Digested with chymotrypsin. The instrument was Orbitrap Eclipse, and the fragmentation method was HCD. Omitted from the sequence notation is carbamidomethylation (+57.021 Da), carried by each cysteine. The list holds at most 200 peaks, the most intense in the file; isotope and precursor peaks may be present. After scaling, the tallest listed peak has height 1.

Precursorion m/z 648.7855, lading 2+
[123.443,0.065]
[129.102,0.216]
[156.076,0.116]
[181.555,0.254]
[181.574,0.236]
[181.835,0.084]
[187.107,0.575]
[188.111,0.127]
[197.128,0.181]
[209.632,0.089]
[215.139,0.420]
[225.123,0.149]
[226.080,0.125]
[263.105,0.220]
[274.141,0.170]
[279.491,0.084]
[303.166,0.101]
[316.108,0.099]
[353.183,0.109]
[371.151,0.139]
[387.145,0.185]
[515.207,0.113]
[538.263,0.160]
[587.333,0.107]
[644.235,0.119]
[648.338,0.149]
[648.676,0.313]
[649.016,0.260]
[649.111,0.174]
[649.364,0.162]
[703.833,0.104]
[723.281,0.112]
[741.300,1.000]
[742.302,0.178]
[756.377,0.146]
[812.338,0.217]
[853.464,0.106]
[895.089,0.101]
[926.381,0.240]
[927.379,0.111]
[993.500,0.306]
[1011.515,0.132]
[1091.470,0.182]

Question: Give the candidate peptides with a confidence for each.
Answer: EIQNAPEQACH
Chance of being right: 99%
Other candidates: -

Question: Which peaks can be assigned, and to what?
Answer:
741.300,y6
215.139,a2
926.381,y8
812.338,y7
387.145,y3
742.302,y6 isotope
538.263,b5-H2O
225.123,b2-H2O
371.151,y6++
156.076,y1
515.207,y4
723.281,y6-H2O
927.379,y8 isotope
353.183,b3-H2O
316.108,y2